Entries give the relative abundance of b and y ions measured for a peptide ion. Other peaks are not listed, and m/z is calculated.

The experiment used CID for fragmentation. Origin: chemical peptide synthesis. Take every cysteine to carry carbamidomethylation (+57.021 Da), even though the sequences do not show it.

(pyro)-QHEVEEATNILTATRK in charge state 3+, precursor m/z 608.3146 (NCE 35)
249.098; 300 [b2]
288.677; 40 [y5^2]
303.214; 20 [y2]
345.219; 60 [y6^2]
368.151; 20 [b6^2]
378.141; 420 [b3]
401.761; 50 [y7^2]
403.669; 20 [b7^2]
404.262; 80 [y3]
454.193; 50 [b8^2]
458.782; 60 [y8^2]
475.299; 210 [y4]
477.209; 300 [b4]
509.306; 70 [y9^2]
511.215; 50 [b9^2]
544.825; 190 [y10^2]
567.757; 270 [b10^2]
576.346; 759 [y5]
624.299; 20 [b11^2]
673.867; 999 [y12^2]
674.823; 160 [b12^2]
689.430; 649 [y6]
723.402; 759 [y13^2]
735.294; 150 [b6]
760.865; 10 [b14^2]
787.923; 490 [y14^2]
802.515; 90 [y7]
806.332; 160 [b7]
838.916; 50 [b15^2]
907.379; 30 [b8]
916.557; 60 [y8]
1017.605; 20 [y9]
1021.422; 220 [b9]
1088.642; 20 [y10]
1134.506; 130 [b10]
1247.590; 10 [b11]

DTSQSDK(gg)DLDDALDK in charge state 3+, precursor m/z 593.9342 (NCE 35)
217.082; 90 [b2]
262.140; 40 [y2]
304.114; 10 [b3]
338.661; 10 [y6^2]
375.224; 30 [y3]
395.203; 50 [y7^2]
432.173; 50 [b4]
438.688; 50 [b7^2]
446.261; 40 [y4]
452.717; 40 [y8^2]
496.202; 80 [b8^2]
519.205; 60 [b5]
552.744; 180 [b9^2]
561.288; 220 [y5]
573.786; 150 [y9^2]
610.257; 30 [b10^2]
631.299; 140 [y10^2]
634.231; 10 [b6]
667.771; 40 [b11^2]
674.815; 400 [y11^2]
676.315; 519 [y6]
703.289; 50 [b12^2]
738.844; 170 [y12^2]
759.831; 30 [b13^2]
782.360; 999 [y13^2]
789.399; 170 [y7]
817.345; 50 [b14^2]
832.884; 70 [y14^2]
876.369; 20 [b7]
904.426; 140 [y8]
991.396; 40 [b8]

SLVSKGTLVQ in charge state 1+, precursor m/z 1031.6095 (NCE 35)
387.224; 20 [b4]
515.319; 50 [b5]
572.340; 50 [b6]
645.393; 80 [y6]
673.388; 100 [b7]
732.425; 130 [y7]
786.472; 400 [b8]
831.493; 50 [y8]
885.540; 999 [b9]

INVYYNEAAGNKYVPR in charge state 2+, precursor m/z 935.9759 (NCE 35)
272.172; 330 [y2]
327.203; 170 [b3]
371.240; 270 [y3]
488.272; 10 [y9^2]
490.266; 100 [b4]
534.303; 430 [y4]
552.793; 20 [y10^2]
609.815; 70 [y11^2]
653.329; 110 [b5]
662.398; 300 [y5]
669.328; 40 [b12^2]
691.347; 380 [y12^2]
750.859; 100 [b13^2]
767.372; 100 [b6]
772.878; 749 [y13^2]
776.441; 190 [y6]
800.394; 30 [b14^2]
822.412; 549 [y14^2]
833.463; 989 [y7]
848.920; 60 [b15^2]
879.434; 330 [y15^2]
896.415; 220 [b7]
904.500; 999 [y8]
967.452; 90 [b8]
975.537; 919 [y9]
1038.489; 80 [b9]
1095.510; 30 [b10]
1104.580; 400 [y10]
1209.553; 60 [b11]
1218.623; 829 [y11]
1337.648; 50 [b12]
1381.686; 529 [y12]
1500.712; 250 [b13]
1544.749; 200 [y13]
1599.780; 460 [b14]
1643.818; 30 [y14]
1696.833; 20 [b15]

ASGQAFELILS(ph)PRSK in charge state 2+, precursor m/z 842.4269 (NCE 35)
344.156; 40 [b4]
390.246; 50 [y3]
415.194; 40 [b5]
440.736; 30 [y7^2]
487.299; 480 [y4]
497.278; 30 [y8^2]
561.800; 30 [y9^2]
562.262; 80 [b6]
635.334; 70 [y10^2]
654.297; 999 [y5]
670.852; 170 [y11^2]
691.305; 150 [b7]
725.858; 60 [b13^2]
734.882; 150 [y12^2]
763.392; 270 [y13^2]
767.381; 420 [y6]
769.374; 200 [b14^2]
804.389; 260 [b8]
806.908; 150 [y14^2]
880.465; 300 [y7]
917.473; 220 [b9]
993.549; 270 [y8]
1030.557; 260 [b10]
1122.592; 160 [y9]
1197.555; 40 [b11]
1269.660; 150 [y10]
1294.608; 20 [b12]
1340.697; 60 [y11]
1450.709; 50 [b13]
1537.741; 20 [b14]

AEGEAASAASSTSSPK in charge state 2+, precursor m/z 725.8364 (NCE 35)
244.166; 110 [y2]
258.108; 60 [b3]
331.198; 220 [y3]
387.151; 40 [b4]
418.230; 80 [y4]
458.188; 140 [b5]
519.277; 140 [y5]
529.225; 230 [b6]
606.309; 360 [y6]
616.257; 180 [b7]
687.294; 330 [b8]
690.318; 50 [y15^2]
693.341; 829 [y7]
758.332; 350 [b9]
764.378; 999 [y8]
835.416; 559 [y9]
845.364; 170 [b10]
922.448; 889 [y10]
932.396; 50 [b11]
993.485; 659 [y11]
1033.443; 30 [b12]
1120.475; 160 [b13]
1207.507; 140 [b14]

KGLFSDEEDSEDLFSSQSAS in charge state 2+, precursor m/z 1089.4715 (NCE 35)
392.178; 40 [y4]
446.276; 60 [b4]
479.210; 80 [y5]
533.308; 30 [b5]
566.242; 180 [y6]
619.265; 10 [b11^2]
648.335; 90 [b6]
676.778; 80 [b12^2]
713.310; 250 [y7]
733.320; 60 [b13^2]
777.378; 130 [b7]
806.854; 170 [b14^2]
826.394; 90 [y8]
850.370; 160 [b15^2]
893.886; 90 [b16^2]
906.420; 250 [b8]
941.421; 80 [y9]
957.916; 340 [b17^2]
1001.432; 739 [b18^2]
1021.447; 310 [b9]
1036.950; 629 [b19^2]
1070.464; 40 [y10]
1108.479; 100 [b10]
1157.496; 70 [y11]
1237.522; 390 [b11]
1272.523; 50 [y12]
1352.549; 270 [b12]
1401.565; 40 [y13]
1465.633; 829 [b13]
1530.608; 30 [y14]
1612.701; 999 [b14]
1645.635; 10 [y15]
1699.733; 240 [b15]
1732.667; 30 [y16]
1786.765; 140 [b16]
1879.735; 20 [y17]
1914.824; 40 [b17]

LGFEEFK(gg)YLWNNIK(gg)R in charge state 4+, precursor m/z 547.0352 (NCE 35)
171.113; 20 [b2]
175.119; 30 [y1]
177.452; 10 [y3^3]
265.674; 20 [y3^2]
318.181; 20 [b3]
322.696; 30 [y4^2]
353.202; 20 [y7^3]
379.717; 60 [y5^2]
407.556; 30 [y8^3]
417.257; 729 [y2]
447.224; 70 [b4]
472.757; 360 [y6^2]
483.240; 110 [b7^2]
488.269; 100 [y9^3]
529.299; 250 [y7^2]
530.341; 170 [y3]
537.291; 80 [y10^3]
564.772; 50 [b8^2]
576.266; 160 [b5]
610.830; 430 [y8^2]
621.314; 30 [b9^2]
623.320; 50 [y12^3]
644.384; 120 [y4]
671.007; 20 [b14^3]
672.343; 719 [y13^3]
691.350; 999 [y14^3]
714.353; 40 [b10^2]
723.335; 190 [b6]
731.899; 70 [y9^2]
758.427; 80 [y5]
771.375; 80 [b11^2]
805.434; 60 [y10^2]
828.396; 200 [b12^2]
869.955; 40 [y11^2]
934.476; 30 [y12^2]
944.506; 30 [y6]
965.473; 30 [b7]
1128.536; 30 [b8]
1241.620; 20 [b9]

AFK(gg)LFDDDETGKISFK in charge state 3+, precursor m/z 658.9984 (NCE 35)
191.110; 30 [y3^2]
219.113; 30 [b2]
294.181; 20 [y2]
311.700; 10 [y5^2]
340.211; 10 [y6^2]
381.213; 70 [y3]
390.734; 70 [y7^2]
418.719; 20 [b6^2]
455.256; 80 [y8^2]
461.251; 509 [b3]
494.297; 70 [y4]
512.769; 180 [y9^2]
570.283; 250 [y10^2]
574.335; 190 [b4]
598.267; 10 [b9^2]
622.392; 40 [y5]
627.796; 270 [y11^2]
648.791; 10 [b10^2]
679.414; 80 [y6]
701.330; 999 [y12^2]
721.403; 60 [b5]
757.872; 999 [y13^2]
780.461; 90 [y7]
797.891; 20 [b13^2]
836.430; 50 [b6]
841.407; 10 [b14^2]
878.941; 460 [y14^2]
909.504; 40 [y8]
914.941; 30 [b15^2]
951.457; 30 [b7]
952.475; 40 [y15^2]
1024.531; 20 [y9]
1066.484; 30 [b8]
1139.558; 20 [y10]
1195.527; 20 [b9]
1254.585; 20 [y11]
1401.653; 10 [y12]